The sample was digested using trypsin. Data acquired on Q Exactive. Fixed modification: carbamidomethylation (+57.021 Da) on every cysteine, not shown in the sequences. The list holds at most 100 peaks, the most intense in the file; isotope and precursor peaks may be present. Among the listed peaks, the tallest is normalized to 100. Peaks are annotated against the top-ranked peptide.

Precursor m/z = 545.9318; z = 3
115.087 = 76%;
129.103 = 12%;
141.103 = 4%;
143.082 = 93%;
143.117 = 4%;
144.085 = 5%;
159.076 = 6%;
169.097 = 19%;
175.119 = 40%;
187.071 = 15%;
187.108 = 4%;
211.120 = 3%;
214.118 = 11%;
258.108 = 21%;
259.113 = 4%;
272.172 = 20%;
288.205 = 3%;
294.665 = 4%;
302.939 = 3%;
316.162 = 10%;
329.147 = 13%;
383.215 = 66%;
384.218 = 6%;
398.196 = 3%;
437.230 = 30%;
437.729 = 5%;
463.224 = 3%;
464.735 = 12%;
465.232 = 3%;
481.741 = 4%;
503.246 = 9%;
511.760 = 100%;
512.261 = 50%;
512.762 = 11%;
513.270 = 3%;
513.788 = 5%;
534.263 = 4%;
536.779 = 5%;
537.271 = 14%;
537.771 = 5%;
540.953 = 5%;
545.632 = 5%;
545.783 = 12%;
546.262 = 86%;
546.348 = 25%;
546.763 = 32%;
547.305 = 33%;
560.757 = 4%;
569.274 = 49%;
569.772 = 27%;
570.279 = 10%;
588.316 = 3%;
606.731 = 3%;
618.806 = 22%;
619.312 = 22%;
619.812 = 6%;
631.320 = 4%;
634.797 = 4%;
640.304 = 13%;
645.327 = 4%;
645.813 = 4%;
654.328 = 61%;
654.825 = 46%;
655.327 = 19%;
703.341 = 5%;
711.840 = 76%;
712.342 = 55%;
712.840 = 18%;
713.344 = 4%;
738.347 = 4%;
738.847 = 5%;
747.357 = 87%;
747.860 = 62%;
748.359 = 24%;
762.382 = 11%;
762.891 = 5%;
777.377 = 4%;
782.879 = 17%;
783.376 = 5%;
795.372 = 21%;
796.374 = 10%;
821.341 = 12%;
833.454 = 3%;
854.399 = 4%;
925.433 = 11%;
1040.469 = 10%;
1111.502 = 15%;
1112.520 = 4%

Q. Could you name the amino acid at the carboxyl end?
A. R (arginine).

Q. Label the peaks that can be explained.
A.
y1 +R: 175.119
y3 +HA: 383.215
y5 +AD: 569.274
y7 +PE: 795.372
y7²⁺: 398.196
y9²⁺ +AR: 511.760
y11²⁺ +VD: 618.806
y12²⁺ +A: 654.328
y13²⁺ +D: 711.840
y14²⁺ +A: 747.357
y15²⁺ +A: 782.879
b2 +AA: 143.082
b3 +A: 214.118
b4 +D: 329.147
b11²⁺: 534.263
y7-H2O: 777.377
y9-NH3²⁺: 503.246
y10-NH3²⁺: 560.757
y12-H2O²⁺: 645.327
y12-NH3²⁺: 645.813
y14-H2O²⁺: 738.347
y14-NH3²⁺: 738.847
a2: 115.087
int. AD-CO: 159.076
int. AD: 187.071
int. AAD: 258.108
b2+i: 144.085
int. AAD+i: 259.113
y3+i: 384.218
y9²⁺+i: 512.261
y9²⁺+2i: 512.762
y5+i: 570.279
y11²⁺+i: 619.312
y11²⁺+2i: 619.812
y12²⁺+i: 654.825
y12²⁺+2i: 655.327
y13²⁺+i: 712.342
y13²⁺+2i: 712.840
y13²⁺+3i: 713.344
y14²⁺+i: 747.860
y14²⁺+2i: 748.359
y15²⁺+i: 783.376
y7+i: 796.374

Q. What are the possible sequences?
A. AAADAVDARPEADHAR
How sure: 0.99

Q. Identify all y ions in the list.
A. y1, y3, y5, y7, y9, y11, y12, y13, y14 and y15.

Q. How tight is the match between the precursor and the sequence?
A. The calculated m/z comes out at 545.9326, for an error of -1.5 ppm.

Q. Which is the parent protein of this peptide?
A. Acyl-CoA dehydrogenase (FRAAL0304, Q0RTW6), residues 250 to 265.